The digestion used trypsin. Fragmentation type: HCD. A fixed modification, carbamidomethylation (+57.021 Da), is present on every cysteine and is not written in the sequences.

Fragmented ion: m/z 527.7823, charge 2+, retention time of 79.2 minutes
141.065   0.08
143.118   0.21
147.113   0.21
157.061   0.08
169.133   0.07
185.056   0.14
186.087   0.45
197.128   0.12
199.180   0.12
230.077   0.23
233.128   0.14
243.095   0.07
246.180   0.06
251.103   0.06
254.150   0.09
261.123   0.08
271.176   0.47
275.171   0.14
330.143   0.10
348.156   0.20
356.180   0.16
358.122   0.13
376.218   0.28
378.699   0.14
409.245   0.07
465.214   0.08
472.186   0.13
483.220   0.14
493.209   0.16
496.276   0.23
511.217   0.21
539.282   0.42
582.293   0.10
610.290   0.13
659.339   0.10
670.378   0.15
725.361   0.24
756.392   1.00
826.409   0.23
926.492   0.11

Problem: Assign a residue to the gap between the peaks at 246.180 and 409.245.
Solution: Delta = 163.065; match: tyrosine (Y) (residue mass 163.063).

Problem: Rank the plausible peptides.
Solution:
* GAGLPYSYVK: high, 99%

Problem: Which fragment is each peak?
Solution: y1 (147.113), b3 (186.087), y2 (246.180), internal-PYS-H2O (330.143), internal-PYS (348.156), y6 2+ (378.699), y3 (409.245), y4 (496.276), internal-PYSY (511.217), internal-PYSYV (610.290), y5 (659.339), y6 (756.392), y8 (926.492)
Apparently also in the isolation window: DNTWYTGAK (2+), giving b2 (230.077), y3 (275.171), y4 (376.218), y5 (539.282), y6 (725.361), y7 (826.409)